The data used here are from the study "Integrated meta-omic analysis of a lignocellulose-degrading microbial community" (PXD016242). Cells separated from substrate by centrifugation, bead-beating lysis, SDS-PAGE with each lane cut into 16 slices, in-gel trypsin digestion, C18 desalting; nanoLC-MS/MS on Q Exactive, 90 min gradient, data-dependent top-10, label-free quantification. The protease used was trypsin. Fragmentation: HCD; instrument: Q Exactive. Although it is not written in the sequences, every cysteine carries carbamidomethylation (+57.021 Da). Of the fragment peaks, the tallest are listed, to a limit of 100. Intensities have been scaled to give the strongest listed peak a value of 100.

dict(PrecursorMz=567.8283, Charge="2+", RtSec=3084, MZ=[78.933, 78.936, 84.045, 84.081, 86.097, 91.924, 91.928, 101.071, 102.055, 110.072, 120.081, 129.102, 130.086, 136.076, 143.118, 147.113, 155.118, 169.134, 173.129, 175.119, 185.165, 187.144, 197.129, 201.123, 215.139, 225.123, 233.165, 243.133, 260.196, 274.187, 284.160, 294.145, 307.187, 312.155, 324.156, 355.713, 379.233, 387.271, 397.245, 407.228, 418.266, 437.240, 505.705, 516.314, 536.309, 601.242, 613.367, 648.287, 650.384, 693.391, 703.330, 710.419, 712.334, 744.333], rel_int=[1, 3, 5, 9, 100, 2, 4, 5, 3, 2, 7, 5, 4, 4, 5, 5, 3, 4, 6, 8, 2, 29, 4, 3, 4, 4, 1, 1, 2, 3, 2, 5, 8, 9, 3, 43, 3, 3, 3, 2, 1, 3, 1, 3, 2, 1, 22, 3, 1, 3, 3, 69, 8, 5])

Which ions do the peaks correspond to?
y1 (175.119), y2 (274.187), y3 (387.271), y4 (516.314), y5 (613.367), y5²⁺ (307.187), y6 (710.419), y6²⁺ (355.713), b2 (225.123), b3 (312.155), y6-NH3 (693.391), b3-H2O (294.145), b4-H2O (407.228), a1 (84.045), a2 (197.129), a3 (284.160), internal LS-CO (173.129), internal LS (201.123), internal EL-CO (215.139), internal EL (243.133), internal PPE (324.156), internal LPPE (437.240), internal PPELV (536.309), imm L/I (86.097), imm Q (101.071), imm E (102.055)

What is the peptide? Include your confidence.
[Gln->pyro-Glu]-QLSLPPELVR
Estimated confidence: 0.99

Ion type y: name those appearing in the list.
y1, y2, y3, y4, y5 and y6.

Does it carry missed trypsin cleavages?
It has none.